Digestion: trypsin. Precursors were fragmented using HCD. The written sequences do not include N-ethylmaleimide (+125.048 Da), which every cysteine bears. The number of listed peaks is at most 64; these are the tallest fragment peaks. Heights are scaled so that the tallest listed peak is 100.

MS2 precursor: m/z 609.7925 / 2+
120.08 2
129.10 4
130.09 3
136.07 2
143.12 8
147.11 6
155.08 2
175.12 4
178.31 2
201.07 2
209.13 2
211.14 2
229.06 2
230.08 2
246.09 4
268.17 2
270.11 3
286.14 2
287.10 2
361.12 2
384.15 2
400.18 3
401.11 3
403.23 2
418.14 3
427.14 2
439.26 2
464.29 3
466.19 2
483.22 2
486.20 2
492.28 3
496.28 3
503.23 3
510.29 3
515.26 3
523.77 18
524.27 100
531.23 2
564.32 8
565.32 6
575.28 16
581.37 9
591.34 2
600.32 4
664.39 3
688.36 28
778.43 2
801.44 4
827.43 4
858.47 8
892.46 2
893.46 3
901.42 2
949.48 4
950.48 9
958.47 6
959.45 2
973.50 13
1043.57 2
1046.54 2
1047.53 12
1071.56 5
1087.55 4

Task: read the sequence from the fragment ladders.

Converting the precursor at m/z 609.7925 (2+) to neutral mass gives 1217.570 Da.

y ions: C-terminus first, starting mass water plus a proton (19.018):
y1 175.12: +156.10 = R
y3 403.23: +228.11 = a gap consistent with D + L/I, or E + V, or M + P
y5 575.28: +172.05 = a gap consistent with D + G
y6 688.36: +113.08 = L/I
y7 801.44: +113.08 = L/I
y8 858.47: +57.03 = G
y9 973.50: +115.03 = D
y10 1087.55: +114.05 = N
From the last y ion to the whole peptide (MH+): 131.03 = M

For the b series, read from the N-terminus and start from a proton (1.007):
b2 246.09: +245.08 = a gap consistent with M + N
b3 361.12: +115.03 = D
b4 418.14: +57.02 = G
b5 531.23: +113.09 = L/I

These steps get as far as MNDGLL[172.05][228.11]R, leaving the gaps open. L stands for leucine or isoleucine, which have the same mass.

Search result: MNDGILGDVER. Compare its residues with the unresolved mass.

GD weighs 172.048, for the gap of 172.05.
VE weighs 228.111, for the gap of 228.11.
The peptide's calculated mass is 1217.571 Da.

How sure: 0.99
Explained peaks: y6 688.36, y5 575.28, y9 973.50, y8 858.47, y10 1087.55, y7 801.44, b2 246.09, y1 175.12, b4-NH3 401.11, b4 418.14, a5 503.23, int NDGI 400.18, y3 403.23, b3 361.12, b2-NH3 229.06, b5 531.23, int NDG 287.10, int DGI 286.14